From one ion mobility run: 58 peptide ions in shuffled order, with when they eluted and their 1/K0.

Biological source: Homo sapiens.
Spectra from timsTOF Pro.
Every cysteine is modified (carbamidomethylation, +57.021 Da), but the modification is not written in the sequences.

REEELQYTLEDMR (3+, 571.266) RT 51.3 min; 1/K0 = 0.842
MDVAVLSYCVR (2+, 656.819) RT 63.4 min; 1/K0 = 0.976
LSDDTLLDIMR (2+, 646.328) RT 78.8 min; 1/K0 = 0.949
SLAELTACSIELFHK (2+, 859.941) RT 76.8 min; 1/K0 = 1.154
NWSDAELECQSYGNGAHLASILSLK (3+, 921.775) RT 79.9 min; 1/K0 = 1.138
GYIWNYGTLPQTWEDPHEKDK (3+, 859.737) RT 67.9 min; 1/K0 = 0.992
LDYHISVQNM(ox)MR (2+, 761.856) RT 47.2 min; 1/K0 = 1.026
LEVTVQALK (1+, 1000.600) RT 48.5 min; 1/K0 = 1.330
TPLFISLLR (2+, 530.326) RT 84.8 min; 1/K0 = 0.880
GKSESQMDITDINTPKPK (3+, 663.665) RT 36.3 min; 1/K0 = 0.909
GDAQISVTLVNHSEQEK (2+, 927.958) RT 40.3 min; 1/K0 = 1.165
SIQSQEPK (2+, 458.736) RT 11.8 min; 1/K0 = 0.800
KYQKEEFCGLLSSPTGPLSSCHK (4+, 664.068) RT 49.6 min; 1/K0 = 0.932
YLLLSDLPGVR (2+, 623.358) RT 79.1 min; 1/K0 = 0.929
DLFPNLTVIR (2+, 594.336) RT 84.0 min; 1/K0 = 0.884
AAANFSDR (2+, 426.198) RT 15.1 min; 1/K0 = 0.778
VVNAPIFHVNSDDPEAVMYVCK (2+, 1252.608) RT 71.5 min; 1/K0 = 1.329
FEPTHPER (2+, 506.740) RT 17.9 min; 1/K0 = 0.835
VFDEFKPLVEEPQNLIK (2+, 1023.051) RT 80.6 min; 1/K0 = 1.205
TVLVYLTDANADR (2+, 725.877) RT 60.7 min; 1/K0 = 1.008
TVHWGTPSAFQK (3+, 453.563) RT 39.9 min; 1/K0 = 0.775
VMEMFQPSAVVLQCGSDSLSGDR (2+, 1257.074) RT 81.5 min; 1/K0 = 1.287
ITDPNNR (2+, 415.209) RT 2.7 min; 1/K0 = 0.757
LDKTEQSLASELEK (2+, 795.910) RT 44.7 min; 1/K0 = 1.058
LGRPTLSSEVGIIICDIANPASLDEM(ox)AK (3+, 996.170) RT 99.8 min; 1/K0 = 1.014
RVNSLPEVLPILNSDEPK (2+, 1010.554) RT 72.7 min; 1/K0 = 1.170
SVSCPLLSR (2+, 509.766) RT 39.0 min; 1/K0 = 0.843
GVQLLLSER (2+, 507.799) RT 51.4 min; 1/K0 = 0.867
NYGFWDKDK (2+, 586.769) RT 36.6 min; 1/K0 = 0.919
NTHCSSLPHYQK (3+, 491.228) RT 15.6 min; 1/K0 = 0.800
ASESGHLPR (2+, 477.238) RT 8.0 min; 1/K0 = 0.826
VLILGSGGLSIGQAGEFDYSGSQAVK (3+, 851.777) RT 84.8 min; 1/K0 = 1.156
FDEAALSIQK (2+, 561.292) RT 46.5 min; 1/K0 = 0.888
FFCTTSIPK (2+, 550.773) RT 47.0 min; 1/K0 = 0.883
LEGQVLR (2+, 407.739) RT 26.1 min; 1/K0 = 0.773
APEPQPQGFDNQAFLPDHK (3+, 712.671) RT 52.9 min; 1/K0 = 0.957
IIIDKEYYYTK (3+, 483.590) RT 43.2 min; 1/K0 = 0.787
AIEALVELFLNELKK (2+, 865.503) RT 106.9 min; 1/K0 = 1.150
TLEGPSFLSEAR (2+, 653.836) RT 57.1 min; 1/K0 = 0.950
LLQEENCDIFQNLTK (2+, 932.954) RT 70.5 min; 1/K0 = 1.122
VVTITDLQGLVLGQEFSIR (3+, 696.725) RT 103.7 min; 1/K0 = 0.965
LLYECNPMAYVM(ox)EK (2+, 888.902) RT 68.4 min; 1/K0 = 1.099
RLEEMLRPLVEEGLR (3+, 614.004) RT 66.5 min; 1/K0 = 0.905
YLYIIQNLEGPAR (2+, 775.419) RT 74.2 min; 1/K0 = 1.040
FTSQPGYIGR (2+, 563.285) RT 33.7 min; 1/K0 = 0.872
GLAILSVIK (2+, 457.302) RT 74.3 min; 1/K0 = 0.822
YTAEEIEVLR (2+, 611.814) RT 52.1 min; 1/K0 = 0.908
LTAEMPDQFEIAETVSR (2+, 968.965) RT 72.6 min; 1/K0 = 1.174
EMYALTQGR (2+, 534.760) RT 35.5 min; 1/K0 = 0.861
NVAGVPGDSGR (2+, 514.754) RT 23.3 min; 1/K0 = 0.839
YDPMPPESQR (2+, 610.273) RT 31.5 min; 1/K0 = 0.896
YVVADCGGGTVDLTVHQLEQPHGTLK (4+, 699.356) RT 58.9 min; 1/K0 = 0.942
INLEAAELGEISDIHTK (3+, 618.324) RT 66.5 min; 1/K0 = 0.917
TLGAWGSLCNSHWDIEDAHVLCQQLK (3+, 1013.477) RT 78.7 min; 1/K0 = 1.204
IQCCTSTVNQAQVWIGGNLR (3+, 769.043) RT 66.1 min; 1/K0 = 1.017
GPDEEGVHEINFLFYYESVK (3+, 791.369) RT 84.9 min; 1/K0 = 0.928
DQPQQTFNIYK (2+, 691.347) RT 47.5 min; 1/K0 = 0.962
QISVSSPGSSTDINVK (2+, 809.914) RT 44.2 min; 1/K0 = 1.043